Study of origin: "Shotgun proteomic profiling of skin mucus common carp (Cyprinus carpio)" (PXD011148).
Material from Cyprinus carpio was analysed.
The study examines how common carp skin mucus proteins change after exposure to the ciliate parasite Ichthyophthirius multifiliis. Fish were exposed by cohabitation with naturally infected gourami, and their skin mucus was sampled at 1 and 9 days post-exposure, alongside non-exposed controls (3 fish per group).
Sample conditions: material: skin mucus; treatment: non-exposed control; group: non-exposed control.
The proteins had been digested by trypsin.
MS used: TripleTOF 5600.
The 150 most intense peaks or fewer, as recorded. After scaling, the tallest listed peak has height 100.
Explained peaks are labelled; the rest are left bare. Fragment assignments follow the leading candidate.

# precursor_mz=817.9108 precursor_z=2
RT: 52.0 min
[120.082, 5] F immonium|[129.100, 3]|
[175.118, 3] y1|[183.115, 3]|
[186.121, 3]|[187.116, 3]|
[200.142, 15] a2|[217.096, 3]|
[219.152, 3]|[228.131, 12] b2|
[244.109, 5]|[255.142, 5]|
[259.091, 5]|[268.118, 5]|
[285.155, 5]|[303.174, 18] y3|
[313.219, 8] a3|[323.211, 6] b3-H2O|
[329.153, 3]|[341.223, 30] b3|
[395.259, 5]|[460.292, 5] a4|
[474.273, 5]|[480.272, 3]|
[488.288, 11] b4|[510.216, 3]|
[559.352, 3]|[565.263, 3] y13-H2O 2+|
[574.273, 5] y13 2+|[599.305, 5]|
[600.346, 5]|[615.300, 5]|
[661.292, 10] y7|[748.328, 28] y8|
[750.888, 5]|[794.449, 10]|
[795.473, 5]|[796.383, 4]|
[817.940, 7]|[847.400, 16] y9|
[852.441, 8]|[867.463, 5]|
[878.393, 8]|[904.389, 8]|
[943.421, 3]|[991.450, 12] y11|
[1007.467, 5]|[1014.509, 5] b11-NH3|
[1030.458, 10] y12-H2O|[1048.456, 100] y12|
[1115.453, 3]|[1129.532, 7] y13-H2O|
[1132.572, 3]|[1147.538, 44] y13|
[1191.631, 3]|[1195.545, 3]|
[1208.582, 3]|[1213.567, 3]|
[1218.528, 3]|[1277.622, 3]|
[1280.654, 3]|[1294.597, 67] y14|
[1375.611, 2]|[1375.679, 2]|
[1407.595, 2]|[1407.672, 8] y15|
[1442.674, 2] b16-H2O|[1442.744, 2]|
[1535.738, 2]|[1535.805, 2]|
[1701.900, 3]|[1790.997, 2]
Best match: NLLFVGSGVSGGEDGAR (prob. 0.99)
PTMs: none; Precursor mass error: +0.6 ppm; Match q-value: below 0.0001